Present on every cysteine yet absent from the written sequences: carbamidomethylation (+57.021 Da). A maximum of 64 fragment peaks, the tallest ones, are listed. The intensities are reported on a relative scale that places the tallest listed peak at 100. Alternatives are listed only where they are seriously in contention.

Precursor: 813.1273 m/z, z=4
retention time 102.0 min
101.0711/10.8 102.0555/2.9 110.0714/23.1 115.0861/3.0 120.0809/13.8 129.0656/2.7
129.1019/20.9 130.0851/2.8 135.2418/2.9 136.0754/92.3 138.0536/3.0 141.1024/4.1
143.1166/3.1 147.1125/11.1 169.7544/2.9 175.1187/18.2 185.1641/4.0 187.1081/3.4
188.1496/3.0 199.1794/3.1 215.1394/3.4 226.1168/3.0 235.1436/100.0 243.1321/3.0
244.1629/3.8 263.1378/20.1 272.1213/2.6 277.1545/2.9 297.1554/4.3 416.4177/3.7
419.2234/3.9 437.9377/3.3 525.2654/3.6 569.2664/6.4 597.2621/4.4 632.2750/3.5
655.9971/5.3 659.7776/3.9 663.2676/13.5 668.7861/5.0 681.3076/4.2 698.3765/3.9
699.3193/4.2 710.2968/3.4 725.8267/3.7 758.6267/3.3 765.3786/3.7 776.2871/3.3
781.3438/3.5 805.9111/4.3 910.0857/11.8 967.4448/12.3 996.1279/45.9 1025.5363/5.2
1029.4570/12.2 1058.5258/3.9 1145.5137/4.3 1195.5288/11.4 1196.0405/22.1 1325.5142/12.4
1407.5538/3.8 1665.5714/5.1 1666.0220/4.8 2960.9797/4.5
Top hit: YVSGDVTHPQAGAEDALIVHCVDDSGHWGR via the M+1 peak
Est. probability: 60%
Other candidates: anything else [40%]
Measured neutral mass: 3248.480 Da (M+1 peak)
Fragment annotation:
a2	235.1436
imm(Y)	136.0754
y28 3+	996.1279
imm(H)	110.0714
y22 2+ 13C	1196.0405
b2	263.1378
y1	175.1187
y11 2+	663.2676
y11	1325.5142
y22 2+	1195.5288
imm(Q)	101.0711
b11-H2O 2+	569.2664
y6	699.3193
y6-H2O	681.3076
y12-NH3	1407.5538
int PQ	226.1168
int AG	129.0656
y7 3+	272.1213

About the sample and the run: This one is from Homo sapiens. Enzyme: trypsin. Method used for fragmentation: HCD.